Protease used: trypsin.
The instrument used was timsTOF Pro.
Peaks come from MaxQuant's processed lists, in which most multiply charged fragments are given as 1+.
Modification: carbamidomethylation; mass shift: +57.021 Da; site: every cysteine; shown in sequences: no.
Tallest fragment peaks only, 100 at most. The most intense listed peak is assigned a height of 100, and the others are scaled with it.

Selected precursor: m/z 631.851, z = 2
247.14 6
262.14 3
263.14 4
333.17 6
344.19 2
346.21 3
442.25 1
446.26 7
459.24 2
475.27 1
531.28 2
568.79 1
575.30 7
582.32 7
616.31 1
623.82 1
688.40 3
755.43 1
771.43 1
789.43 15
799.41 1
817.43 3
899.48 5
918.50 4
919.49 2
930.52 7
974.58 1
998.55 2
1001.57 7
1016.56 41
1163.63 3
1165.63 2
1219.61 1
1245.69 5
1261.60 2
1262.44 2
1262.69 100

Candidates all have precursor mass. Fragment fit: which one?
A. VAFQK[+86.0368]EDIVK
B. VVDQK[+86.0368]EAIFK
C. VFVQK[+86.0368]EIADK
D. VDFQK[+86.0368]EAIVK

C = VFVQK[+86.0368]EIADK. How many b and y ions match? 2 for A, 3 for B, 14 for C and 2 for D.

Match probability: 90%
Annotation:
- b2+, 247.14
- y2+, 262.14
- y3+, 333.17
- b3+, 346.21
- y4+, 446.26
- y5+, 575.30
- y9++, 582.32
- b5+, 688.40
- y6-H2O+, 771.43
- y6+, 789.43
- b6+, 817.43
- y7-H2O+, 899.48
- b7+, 930.52
- y8-H2O+, 998.55
- b8+, 1001.57
- y8+, 1016.56
- y9+, 1163.63
- precursor+, 1262.69